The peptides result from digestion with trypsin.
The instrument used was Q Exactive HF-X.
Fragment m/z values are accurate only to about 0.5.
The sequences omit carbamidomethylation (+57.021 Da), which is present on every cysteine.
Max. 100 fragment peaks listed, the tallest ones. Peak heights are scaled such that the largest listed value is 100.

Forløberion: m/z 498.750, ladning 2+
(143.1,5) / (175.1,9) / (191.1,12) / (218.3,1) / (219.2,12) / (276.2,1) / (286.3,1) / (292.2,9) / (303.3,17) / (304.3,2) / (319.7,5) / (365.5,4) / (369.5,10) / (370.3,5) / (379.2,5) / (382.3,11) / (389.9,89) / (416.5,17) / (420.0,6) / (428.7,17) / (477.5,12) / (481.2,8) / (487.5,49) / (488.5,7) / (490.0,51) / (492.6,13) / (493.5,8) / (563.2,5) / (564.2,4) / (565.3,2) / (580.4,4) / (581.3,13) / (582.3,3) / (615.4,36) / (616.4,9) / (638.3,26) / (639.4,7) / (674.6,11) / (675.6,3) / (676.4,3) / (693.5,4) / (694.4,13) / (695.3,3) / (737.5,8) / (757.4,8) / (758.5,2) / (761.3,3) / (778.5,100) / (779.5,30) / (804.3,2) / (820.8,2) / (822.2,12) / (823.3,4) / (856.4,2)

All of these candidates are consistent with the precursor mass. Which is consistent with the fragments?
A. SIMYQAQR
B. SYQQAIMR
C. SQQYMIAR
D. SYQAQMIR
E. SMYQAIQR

E, that is, SMYQAIQR.

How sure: 0.99
Fragment assignments:
  175.1 y1
  191.1 a2
  219.2 b2
  303.3 y2
  382.3 b3
  389.9 y6++
  416.5 y3
  487.5 y4
  488.5 y4 M+1
  490.0 parent-H2O++
  563.2 b5-H2O
  581.3 b5
  582.3 b5 M+1
  615.4 y5
  616.4 y5 M+1
  694.4 b6
  695.3 b6 M+1
  778.5 y6
  779.5 y6 M+1
  822.2 b7
  823.3 b7 M+1